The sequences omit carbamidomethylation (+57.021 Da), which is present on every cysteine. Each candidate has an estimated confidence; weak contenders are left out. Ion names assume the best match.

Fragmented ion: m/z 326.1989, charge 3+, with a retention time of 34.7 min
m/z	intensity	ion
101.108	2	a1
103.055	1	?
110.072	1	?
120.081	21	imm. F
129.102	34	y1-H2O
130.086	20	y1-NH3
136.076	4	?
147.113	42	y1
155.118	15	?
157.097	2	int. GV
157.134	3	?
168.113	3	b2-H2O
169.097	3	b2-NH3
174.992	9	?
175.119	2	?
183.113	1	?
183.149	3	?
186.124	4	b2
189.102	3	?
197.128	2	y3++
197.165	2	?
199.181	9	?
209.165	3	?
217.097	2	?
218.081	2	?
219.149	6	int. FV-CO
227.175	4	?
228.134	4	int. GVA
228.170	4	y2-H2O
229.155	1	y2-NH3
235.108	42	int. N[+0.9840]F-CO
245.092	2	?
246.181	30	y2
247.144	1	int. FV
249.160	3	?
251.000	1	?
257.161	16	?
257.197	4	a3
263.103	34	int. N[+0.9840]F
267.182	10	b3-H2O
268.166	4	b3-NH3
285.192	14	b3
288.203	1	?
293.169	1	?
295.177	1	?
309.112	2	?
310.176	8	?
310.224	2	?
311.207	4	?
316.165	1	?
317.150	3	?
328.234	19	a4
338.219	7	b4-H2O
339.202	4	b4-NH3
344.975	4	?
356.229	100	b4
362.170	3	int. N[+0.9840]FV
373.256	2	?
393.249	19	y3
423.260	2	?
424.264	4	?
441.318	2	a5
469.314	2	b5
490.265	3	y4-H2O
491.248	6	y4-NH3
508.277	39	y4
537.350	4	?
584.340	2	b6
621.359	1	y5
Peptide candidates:
- KGVAIN[+0.9840]FVK (near certain, 99%)
Modified residues: deamidation on N6 | Elemental formula: C46H77N11O12 | Theoretical neutral mass: 975.5753 Da | Share of listed intensity explained: 80% | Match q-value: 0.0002 | Measured neutral mass: 975.575 Da | Order taken from the database: K1-G2

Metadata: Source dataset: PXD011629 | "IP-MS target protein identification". Sample conditions: material: SDS-PAGE gel band of immunoprecipitate; treatment: immunoprecipitation with monoclonal antibody; extract: antibody pull-down, in-gel digest. Digest: trypsin. Which fragmentation method? HCD.